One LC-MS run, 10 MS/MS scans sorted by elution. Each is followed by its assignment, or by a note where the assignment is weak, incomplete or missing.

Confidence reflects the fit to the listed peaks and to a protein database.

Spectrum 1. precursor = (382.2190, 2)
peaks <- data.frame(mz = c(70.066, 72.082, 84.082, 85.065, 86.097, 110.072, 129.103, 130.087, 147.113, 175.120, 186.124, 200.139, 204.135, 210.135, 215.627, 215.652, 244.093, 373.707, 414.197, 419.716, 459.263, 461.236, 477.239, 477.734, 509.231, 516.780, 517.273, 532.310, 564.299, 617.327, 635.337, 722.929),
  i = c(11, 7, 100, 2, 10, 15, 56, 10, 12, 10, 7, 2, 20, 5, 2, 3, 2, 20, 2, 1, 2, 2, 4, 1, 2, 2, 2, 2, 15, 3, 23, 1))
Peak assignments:
Imm-V: 72.082
Imm-K-NH3: 84.082
y1-H2O: 129.103
y1-NH3: 130.087
y1: 147.113
y2-H2O: 186.124
b2: 200.139
y2: 204.135
p-NH3++: 373.707
b5: 461.236
y6: 564.299
b7: 617.327
y7: 635.337
Leading candidate: KASSSVGK
Conf.: firm
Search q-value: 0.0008
Precursor neutral mass: 762.423 Da

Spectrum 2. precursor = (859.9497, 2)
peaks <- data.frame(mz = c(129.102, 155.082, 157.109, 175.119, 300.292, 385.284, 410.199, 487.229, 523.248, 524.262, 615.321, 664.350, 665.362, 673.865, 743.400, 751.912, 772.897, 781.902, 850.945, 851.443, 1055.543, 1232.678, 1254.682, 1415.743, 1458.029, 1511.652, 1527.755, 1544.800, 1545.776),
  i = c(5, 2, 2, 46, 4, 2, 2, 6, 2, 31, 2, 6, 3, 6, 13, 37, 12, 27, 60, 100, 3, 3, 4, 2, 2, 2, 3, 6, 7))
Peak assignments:
y1-H2O: 157.109
y1: 175.119
b4: 487.229
b5: 615.321
y5: 664.350
y12-NH3++: 743.400
y12++: 751.912
b13++: 772.897
p-H2O++: 850.945
p-NH3++: 851.443
b9: 1055.543
y10: 1232.678
b12: 1415.743
b13-NH3: 1527.755
b13: 1544.800
Leading candidate: TDNRKPLTEGRFER
Conf.: good
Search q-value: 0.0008
Precursor neutral mass: 1717.885 Da

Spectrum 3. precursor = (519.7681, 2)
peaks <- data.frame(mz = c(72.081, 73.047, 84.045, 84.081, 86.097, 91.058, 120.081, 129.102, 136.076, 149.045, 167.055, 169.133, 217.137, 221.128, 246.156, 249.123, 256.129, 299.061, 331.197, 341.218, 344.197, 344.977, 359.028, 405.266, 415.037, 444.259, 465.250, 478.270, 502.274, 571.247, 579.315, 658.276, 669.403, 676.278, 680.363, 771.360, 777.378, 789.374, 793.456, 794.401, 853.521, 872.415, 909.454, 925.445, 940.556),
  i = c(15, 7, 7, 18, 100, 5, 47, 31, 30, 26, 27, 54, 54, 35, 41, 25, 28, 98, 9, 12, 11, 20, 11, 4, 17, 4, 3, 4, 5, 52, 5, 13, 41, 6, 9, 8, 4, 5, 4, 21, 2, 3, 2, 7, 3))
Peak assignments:
Imm-K-NH3: 84.081
Imm-L/I: 86.097
Imm-F: 120.081
y1-H2O: 129.102
a2: 217.137
y3: 331.197
y4: 478.270
y5: 579.315
y6: 680.363
y7-NH3: 777.378
y7: 794.401
y8: 925.445
Leading candidate: LMNTTFSPK
Conf.: firm
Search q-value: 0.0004
Precursor neutral mass: 1037.522 Da

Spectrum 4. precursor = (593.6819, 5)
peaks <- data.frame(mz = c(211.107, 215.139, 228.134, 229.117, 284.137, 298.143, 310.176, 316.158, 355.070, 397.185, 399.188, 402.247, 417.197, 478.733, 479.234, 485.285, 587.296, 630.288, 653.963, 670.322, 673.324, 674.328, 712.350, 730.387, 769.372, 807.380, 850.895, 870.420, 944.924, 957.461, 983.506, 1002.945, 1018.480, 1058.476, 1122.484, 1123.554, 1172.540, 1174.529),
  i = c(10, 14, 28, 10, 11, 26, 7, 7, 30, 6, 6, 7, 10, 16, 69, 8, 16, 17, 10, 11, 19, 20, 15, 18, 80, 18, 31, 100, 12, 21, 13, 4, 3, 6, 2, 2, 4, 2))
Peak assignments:
b2-NH3: 211.107
b2: 228.134
y12++: 670.322
b12++: 674.328
y18++: 1002.945
y19-NH3++: 1058.476
y20-NH3++: 1122.484
y10: 1123.554
Leading candidate: VQIDTFKQNESGDYSEHLHSASCQIK
Conf.: tentative
Precursor neutral mass: 2963.373 Da
Another precursor seems to contribute: DSLTGSSDLYK (2+, m/z 593.28): y2 310.176, b4 417.197, y6 712.350, y7 769.372, y8 870.420, y9 983.506

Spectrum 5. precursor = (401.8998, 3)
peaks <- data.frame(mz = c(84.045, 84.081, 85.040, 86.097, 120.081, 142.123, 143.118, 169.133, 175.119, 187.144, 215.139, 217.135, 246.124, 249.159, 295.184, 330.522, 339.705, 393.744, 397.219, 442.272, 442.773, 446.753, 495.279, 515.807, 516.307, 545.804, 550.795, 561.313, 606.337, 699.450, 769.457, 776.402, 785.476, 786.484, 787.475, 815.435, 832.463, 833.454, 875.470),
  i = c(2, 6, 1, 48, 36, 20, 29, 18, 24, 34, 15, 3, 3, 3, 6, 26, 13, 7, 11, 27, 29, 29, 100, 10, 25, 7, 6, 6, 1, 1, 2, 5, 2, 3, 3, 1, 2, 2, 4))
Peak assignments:
Imm-L/I: 86.097
Imm-F: 120.081
y1: 175.119
a2: 187.144
b2: 215.139
y8+++: 330.522
y5++: 339.705
y6++: 397.219
y7++: 446.753
y8++: 495.279
y9++: 545.804
y6-NH3: 776.402
y7-NH3: 875.470
Leading candidate: LTPVDRVFTR
Conf.: firm
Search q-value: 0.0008
Precursor neutral mass: 1202.678 Da

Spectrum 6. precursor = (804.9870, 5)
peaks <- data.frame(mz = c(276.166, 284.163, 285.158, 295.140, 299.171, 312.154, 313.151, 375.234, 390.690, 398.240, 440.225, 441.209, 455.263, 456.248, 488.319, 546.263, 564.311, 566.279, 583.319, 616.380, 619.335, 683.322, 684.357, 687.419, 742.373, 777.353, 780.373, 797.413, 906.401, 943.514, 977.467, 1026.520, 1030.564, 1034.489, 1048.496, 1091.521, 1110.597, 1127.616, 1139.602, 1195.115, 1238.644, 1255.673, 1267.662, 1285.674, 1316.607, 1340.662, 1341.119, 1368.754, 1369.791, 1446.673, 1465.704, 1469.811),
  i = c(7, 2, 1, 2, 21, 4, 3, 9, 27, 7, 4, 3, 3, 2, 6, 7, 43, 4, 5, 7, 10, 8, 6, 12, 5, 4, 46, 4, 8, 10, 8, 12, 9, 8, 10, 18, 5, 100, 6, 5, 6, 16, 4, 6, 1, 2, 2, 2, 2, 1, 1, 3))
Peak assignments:
internal-PDV: 312.154
y7++: 390.690
y8++: 440.225
internal-ETKP: 456.248
y10++: 546.263
b9++: 566.279
y6: 683.322
b6: 777.353
y7: 780.373
b7: 906.401
b25+++: 977.467
b8: 1034.489
y10: 1091.521
b25++: 1465.704
Leading candidate: HLESFYEKPPPGFIKEDETKPEDCIPDVPGNEHAR
Conf.: tentative
Precursor neutral mass: 4019.899 Da
Another precursor seems to contribute: GLQVGQTSTATIQPSQQAQIVTR (3+, m/z 804.77): y2 276.166, b3 299.171, y3 375.234, b4 398.240, b5 455.263, y4 488.319, b6 583.319, y5 616.380, y9 1030.564, y10 1127.616, y11 1255.673, b13 1285.674, y12 1368.754, y13 1469.811

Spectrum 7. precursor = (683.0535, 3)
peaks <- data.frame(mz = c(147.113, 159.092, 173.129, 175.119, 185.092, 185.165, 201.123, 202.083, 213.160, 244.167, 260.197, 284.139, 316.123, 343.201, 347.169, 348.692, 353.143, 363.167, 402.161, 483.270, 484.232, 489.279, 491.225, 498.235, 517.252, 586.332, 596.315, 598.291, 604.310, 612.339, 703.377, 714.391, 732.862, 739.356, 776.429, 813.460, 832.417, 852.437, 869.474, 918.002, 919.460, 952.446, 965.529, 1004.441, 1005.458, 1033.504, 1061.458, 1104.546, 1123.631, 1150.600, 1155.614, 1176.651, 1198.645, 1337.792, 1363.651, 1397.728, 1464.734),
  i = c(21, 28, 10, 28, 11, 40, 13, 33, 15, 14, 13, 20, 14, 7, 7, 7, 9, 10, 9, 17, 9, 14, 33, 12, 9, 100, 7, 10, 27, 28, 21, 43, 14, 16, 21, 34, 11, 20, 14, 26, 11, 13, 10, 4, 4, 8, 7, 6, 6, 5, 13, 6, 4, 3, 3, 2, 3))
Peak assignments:
y1: 147.113
Imm-W: 159.092
a2: 185.165
b2: 213.160
y15+++: 612.339
y13++: 776.429
y14++: 869.474
y15++: 918.002
y9: 1123.631
y11: 1337.792
Leading candidate: LVPWVDTIKESDIIYKK
Conf.: good
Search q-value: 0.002
Precursor neutral mass: 2046.139 Da

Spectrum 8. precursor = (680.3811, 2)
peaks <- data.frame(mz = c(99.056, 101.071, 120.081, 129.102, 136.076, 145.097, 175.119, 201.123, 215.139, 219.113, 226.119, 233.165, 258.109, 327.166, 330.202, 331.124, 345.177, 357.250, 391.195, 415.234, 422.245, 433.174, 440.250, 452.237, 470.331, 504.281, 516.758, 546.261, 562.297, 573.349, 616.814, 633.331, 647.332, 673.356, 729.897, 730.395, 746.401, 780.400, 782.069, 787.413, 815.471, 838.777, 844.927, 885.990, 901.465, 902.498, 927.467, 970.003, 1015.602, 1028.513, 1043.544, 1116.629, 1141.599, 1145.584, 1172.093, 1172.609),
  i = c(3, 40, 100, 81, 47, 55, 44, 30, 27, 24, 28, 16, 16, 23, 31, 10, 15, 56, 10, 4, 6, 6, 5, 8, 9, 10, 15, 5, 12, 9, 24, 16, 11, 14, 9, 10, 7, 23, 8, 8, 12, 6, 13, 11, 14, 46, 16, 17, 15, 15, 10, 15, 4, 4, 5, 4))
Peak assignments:
y1-H2O: 129.102
b3-H2O: 226.119
b4-H2O: 327.166
b4: 345.177
y3: 357.250
internal-SEIC: 433.174
b5-H2O: 440.250
y4: 470.331
y5: 573.349
b8: 787.413
y7: 815.471
y8: 902.498
y9: 1015.602
y10: 1116.629
Leading candidate: GSVTLSEICLPLK
Conf.: firm
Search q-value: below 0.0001
Precursor neutral mass: 1358.748 Da

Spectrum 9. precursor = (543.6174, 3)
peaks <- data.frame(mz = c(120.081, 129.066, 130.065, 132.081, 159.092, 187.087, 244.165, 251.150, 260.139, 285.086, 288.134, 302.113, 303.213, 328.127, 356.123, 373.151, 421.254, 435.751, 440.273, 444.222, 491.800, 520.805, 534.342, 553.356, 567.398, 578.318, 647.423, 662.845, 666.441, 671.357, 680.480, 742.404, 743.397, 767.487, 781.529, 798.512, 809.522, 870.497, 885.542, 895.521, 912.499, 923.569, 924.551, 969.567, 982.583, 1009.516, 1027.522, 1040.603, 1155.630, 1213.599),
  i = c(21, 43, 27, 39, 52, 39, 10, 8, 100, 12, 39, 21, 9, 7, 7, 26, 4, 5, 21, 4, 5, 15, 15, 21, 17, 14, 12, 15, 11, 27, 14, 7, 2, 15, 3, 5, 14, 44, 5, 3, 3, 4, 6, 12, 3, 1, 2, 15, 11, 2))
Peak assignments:
Imm-W: 159.092
internal-IH: 251.150
a2: 260.139
b2: 288.134
internal-WD: 302.113
y2: 303.213
internal-WDA: 373.151
y7++: 435.751
y3: 440.273
y9++: 520.805
y4: 553.356
y10++: 578.318
y11-NH3++: 662.845
y5: 666.441
y11++: 671.357
y6: 767.487
y7: 870.497
y8: 969.567
y9: 1040.603
y10: 1155.630
Leading candidate: TWWDAVCTLIHRK
Conf.: firm
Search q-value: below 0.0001
Precursor neutral mass: 1627.830 Da

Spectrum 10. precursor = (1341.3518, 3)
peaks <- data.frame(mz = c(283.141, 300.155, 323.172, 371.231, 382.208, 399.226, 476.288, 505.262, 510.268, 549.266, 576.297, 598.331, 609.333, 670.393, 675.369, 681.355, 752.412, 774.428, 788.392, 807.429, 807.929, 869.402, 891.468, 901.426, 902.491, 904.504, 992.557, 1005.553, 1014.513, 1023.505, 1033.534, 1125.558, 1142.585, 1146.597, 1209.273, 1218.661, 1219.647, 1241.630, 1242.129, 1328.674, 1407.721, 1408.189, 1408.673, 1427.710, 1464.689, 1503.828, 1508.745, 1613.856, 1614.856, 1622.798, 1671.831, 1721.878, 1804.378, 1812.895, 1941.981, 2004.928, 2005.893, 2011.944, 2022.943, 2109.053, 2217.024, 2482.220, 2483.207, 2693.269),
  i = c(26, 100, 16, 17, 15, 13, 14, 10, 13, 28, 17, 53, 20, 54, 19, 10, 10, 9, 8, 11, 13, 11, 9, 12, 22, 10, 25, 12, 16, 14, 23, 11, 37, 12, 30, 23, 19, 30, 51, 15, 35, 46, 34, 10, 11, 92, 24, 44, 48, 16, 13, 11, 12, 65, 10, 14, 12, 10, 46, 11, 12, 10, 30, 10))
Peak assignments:
internal-PGQ: 283.141
b3: 300.155
a4: 371.231
internal-VPGQ: 382.208
b4: 399.226
y4: 505.262
internal-PGQVQ: 510.268
y5: 576.297
internal-PGQVQV: 609.333
y6: 675.369
b7: 681.355
y7: 774.428
y15++: 807.429
y15++ isotope: 807.929
b9-NH3: 891.468
y9: 902.491
y10: 1033.534
y11: 1146.597
y23++: 1241.630
y23++ isotope: 1242.129
y15: 1613.856
y15 isotope: 1614.856
y18: 1941.981
y23: 2482.220
Leading candidate: AIDVPGQVQVYELQPSNLEAEQPLQEIMGAVVADKDK
Conf.: good
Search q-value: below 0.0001
Precursor neutral mass: 4021.034 Da

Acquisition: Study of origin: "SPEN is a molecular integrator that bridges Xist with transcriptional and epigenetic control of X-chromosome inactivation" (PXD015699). Biological source: Mus musculus. Sample conditions: material: nuclear extract; extract: GFP-trap immunoprecipitate. Proteins were digested with trypsin. Fragmentation was carried out by HCD, with Q Exactive HF-X as the instrument.